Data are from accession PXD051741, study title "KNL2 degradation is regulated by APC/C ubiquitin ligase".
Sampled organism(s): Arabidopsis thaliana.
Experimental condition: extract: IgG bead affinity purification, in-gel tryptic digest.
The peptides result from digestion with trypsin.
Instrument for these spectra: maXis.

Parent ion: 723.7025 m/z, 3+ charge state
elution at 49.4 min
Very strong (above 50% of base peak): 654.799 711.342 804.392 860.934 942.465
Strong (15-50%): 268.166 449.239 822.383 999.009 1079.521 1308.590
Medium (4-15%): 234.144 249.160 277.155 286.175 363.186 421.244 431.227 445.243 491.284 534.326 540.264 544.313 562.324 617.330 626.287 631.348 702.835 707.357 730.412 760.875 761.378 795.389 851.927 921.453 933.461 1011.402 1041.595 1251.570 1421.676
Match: ATLYLSVLGGDGTVDTDKESK
Match confidence: 0.99
Other contenders: -
Modified residues: none
Chemical formula: C93H153N23O36
Precursor error: +0.4 ppm
Intensity explained: 95%
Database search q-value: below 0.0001
Protein match: Coatomer subunit gamma (At4g34450, Q0WW26)
Residues: 533-553
Observed mass: 2168.086 Da
Assignments:
234.144: y2 +SK
363.186: y3 +E
491.284: y4 +K
707.357: y6 +TD
822.383: y7 +D
921.453: y8 +V
1079.521: y10 +GT
540.264: y10++
1251.570: y12 +GD
626.287: y12++
1308.590: y13 +G
654.799: y13++
1421.676: y14 +L
711.342: y14++
760.875: y15++ +V
804.392: y16++ +S
860.934: y17++ +L
942.465: y18++ +Y
999.009: y19++ +L
286.175: b3 +ATL
449.239: b4 +Y
562.324: b5 +L
795.389: y16-H2O++
851.927: y17-H2O++
933.461: y18-H2O++
268.166: b3-H2O
431.227: b4-H2O
544.313: b5-H2O
631.348: b6-H2O
730.412: b7-H2O
421.244: a4
534.326: a5
249.160: internal LY-CO
277.155: internal LY
761.378: y15++ isotope